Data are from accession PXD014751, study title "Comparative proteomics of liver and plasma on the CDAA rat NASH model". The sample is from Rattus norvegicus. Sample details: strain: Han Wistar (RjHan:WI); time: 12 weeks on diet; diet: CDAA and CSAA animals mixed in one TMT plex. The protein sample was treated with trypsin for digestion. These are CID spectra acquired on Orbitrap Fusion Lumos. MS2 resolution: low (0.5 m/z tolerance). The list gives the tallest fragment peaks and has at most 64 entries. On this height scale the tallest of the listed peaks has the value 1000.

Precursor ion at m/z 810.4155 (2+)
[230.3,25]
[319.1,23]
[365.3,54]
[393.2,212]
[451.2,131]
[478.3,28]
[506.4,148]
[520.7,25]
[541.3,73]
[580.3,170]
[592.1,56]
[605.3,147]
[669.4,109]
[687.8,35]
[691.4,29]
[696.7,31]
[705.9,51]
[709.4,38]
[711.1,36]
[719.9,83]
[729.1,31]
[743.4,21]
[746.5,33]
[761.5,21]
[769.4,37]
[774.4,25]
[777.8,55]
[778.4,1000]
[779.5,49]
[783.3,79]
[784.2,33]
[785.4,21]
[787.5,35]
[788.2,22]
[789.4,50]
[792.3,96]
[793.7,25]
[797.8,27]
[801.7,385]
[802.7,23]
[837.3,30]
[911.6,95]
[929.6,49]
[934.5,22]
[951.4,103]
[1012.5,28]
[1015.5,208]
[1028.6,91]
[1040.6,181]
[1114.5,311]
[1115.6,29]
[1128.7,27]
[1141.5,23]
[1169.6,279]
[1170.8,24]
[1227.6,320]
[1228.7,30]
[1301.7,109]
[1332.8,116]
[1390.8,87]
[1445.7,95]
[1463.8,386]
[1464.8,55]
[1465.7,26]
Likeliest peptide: (tmt)-YIYNQEEYLR
Reliability: confident
Mods: a TMT 6/10/11-plex tag on the N-terminus
Explained intensity: 48%
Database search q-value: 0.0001
Measured neutral mass: 1618.816 Da
Order not fixed by the main ion series: none
Peak assignments:
- a1, 365.3
- b1, 393.2
- y3, 451.2
- a2, 478.3
- b2, 506.4
- y4, 580.3
- y9-H2O++, 605.3
- b3, 669.4
- y5-H2O, 691.4
- y5, 709.4
- precursor-H2O++, 801.7
- y6, 837.3
- b5, 911.6
- y7, 951.4
- b6, 1040.6
- y8, 1114.5
- y8 isotope, 1115.6
- b7, 1169.6
- y9, 1227.6
- y9 isotope, 1228.7
- b8, 1332.8
- b9, 1445.7